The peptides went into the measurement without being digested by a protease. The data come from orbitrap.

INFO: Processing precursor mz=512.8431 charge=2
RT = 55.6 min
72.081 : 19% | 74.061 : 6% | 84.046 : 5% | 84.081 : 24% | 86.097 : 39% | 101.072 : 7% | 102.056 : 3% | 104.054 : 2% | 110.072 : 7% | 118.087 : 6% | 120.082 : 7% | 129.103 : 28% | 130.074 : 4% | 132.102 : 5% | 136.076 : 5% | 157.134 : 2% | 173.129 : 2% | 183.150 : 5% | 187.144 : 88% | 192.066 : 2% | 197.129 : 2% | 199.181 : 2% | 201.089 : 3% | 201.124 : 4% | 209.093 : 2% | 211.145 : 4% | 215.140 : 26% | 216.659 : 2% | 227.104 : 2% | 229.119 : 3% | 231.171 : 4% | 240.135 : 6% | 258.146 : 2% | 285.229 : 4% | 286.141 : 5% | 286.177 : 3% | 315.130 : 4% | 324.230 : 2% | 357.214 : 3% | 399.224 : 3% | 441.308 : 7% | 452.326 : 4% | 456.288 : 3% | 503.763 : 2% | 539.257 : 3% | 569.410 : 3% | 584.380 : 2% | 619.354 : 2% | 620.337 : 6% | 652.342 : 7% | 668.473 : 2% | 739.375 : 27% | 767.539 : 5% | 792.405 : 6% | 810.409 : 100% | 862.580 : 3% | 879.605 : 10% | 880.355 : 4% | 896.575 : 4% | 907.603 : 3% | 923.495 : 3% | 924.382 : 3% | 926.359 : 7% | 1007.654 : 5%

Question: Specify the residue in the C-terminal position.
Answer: Valine (V)

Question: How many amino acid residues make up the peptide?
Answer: Length: 9 residues.

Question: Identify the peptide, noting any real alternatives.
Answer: KEVVKPLLV
Confidence: 99%

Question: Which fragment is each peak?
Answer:
imm(V) 72.08
imm(E-H2O) 84.05
imm(K-NH3) 84.08
imm(L/I) 86.10
imm(E) 102.06
y1 118.09
y2 231.17
b2-H2O 240.14
b2 258.15
b3 357.21
y4 441.31
b4 456.29
y5 569.41
b5 584.38
y6 668.47
y7 767.54
a8 879.61
y8 896.58
b8 907.60

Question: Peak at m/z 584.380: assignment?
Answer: The peak at m/z 584.380 belongs to b5, i.e. the first 5 residues (KEVVK), charge 1+.

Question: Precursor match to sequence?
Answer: Taking 512.8419 as the calculated m/z, the error equals +2.4 ppm.

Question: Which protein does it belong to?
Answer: Methyl-CpG-binding protein 2 (MECP2, P51608), residues 317 to 325.

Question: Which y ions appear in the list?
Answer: y1, y2, y4, y5, y6, y7 and y8.